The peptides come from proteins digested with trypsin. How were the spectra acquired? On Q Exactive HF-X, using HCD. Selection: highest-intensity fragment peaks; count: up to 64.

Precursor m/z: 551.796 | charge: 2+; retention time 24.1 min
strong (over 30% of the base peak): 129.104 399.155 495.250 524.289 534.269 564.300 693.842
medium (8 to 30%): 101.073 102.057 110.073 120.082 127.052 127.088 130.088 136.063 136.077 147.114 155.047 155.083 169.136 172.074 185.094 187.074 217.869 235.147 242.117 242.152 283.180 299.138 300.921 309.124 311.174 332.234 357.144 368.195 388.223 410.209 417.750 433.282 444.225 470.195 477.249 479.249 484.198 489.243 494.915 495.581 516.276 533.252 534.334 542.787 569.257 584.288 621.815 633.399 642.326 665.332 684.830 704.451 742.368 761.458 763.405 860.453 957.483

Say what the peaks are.
- y1, 147.11
- y3, 332.23
- y4, 433.28
- y5, 534.33
- y6, 633.40
- y8, 761.46
- b4, 399.16
- b5, 470.20
- b6, 569.26
- y1-H2O, 129.10
- y1-NH3, 130.09
- a2, 185.09
- prec-H2O++, 542.79
- immonium Q, 101.07
- immonium E, 102.06

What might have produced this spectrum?
(pyro)-QTEGAVTTGKK
Confidence in the match: secure, 99%

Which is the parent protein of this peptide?
Orotate phosphoribosyltransferase (pyrE, A0A9Q3SYP2, Leuconostoc gasicomitatum), residues 108 to 118.